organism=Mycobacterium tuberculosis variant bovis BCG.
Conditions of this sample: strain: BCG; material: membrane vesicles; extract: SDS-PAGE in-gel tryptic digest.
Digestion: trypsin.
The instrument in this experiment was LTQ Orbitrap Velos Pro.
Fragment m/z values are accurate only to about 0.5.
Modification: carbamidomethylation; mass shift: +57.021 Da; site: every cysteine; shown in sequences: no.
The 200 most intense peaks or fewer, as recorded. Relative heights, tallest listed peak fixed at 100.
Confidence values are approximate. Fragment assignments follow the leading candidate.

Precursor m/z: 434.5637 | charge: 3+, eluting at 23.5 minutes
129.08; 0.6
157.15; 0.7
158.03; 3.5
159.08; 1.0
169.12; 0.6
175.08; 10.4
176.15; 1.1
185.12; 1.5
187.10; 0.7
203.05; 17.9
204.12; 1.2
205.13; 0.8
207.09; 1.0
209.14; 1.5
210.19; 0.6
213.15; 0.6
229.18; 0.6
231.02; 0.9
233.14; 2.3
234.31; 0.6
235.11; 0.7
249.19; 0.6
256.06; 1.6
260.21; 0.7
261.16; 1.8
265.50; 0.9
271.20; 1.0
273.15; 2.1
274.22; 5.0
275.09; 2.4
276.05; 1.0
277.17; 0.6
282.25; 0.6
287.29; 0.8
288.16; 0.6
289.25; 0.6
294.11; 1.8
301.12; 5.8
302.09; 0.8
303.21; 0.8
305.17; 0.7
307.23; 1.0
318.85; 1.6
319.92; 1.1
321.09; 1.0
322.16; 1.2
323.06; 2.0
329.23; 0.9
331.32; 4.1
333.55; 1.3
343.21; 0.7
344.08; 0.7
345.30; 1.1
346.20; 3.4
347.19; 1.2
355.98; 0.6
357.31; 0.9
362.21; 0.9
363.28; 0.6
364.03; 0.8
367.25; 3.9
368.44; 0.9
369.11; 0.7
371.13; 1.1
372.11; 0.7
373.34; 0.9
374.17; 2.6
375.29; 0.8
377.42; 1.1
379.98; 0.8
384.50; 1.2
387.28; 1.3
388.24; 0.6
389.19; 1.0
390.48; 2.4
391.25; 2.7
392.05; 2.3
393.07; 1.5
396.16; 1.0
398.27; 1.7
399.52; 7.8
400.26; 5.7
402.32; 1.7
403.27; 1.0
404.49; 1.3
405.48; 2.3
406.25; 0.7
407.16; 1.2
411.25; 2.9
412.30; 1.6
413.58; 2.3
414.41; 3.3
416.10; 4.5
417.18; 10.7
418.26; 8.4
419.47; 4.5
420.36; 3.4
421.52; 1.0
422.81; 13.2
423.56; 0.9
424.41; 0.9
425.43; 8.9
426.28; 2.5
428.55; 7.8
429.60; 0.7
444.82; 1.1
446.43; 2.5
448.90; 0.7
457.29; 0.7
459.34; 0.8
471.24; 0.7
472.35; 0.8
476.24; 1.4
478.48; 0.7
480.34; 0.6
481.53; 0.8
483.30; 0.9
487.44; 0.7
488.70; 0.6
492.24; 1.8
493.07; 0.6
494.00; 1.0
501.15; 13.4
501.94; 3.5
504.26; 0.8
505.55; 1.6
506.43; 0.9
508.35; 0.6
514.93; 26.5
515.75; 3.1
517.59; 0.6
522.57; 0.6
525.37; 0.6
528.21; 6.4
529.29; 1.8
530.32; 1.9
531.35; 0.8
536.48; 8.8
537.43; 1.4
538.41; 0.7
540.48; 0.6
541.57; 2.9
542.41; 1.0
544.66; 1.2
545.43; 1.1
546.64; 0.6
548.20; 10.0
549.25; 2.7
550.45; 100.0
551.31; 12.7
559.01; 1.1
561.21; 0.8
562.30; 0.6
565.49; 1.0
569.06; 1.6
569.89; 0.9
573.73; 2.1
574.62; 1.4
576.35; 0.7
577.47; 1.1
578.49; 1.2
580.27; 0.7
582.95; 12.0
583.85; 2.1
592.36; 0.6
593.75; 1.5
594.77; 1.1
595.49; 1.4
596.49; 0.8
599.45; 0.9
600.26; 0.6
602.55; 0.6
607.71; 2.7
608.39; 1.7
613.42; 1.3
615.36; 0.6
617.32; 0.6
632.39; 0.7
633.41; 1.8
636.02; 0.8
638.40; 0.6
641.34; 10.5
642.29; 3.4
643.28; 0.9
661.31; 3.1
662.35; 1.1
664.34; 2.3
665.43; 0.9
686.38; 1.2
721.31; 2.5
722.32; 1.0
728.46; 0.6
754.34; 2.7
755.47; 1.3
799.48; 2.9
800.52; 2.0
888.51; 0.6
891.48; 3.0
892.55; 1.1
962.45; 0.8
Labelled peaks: y2 at 203.05, a2 at 273.15, y3 at 274.22, b2 at 301.12, y6^2+ at 331.32, y4 at 411.25, y10^2+ at 501.15, b9^2+ at 514.93, b5 at 528.21, b5 isotope at 529.29, y5 at 548.20, y5 isotope at 549.25, b10^2+ at 550.45, y11^2+ at 582.95, b6 at 641.34, b6 isotope at 642.29, y6 at 661.31, y6 isotope at 662.35, b7 at 754.34, b7 isotope at 755.47, b8 at 891.48, b8 isotope at 892.55
Interpretation: HYIGGLLHHAPS, probability 0.99
PTMs: none | Elemental formula: C60H88N18O15 | Matched intensity: 44% | Cleavages seen: 8 of 11 | Source protein: Glutamine synthetase (glnA1, P9WN39) | Species: Mycobacterium tuberculosis | Observed mass: 1300.669 Da | Cleavage: one end was not made by the enzyme | Residues the ladder does not order: I3-G5, P11-S12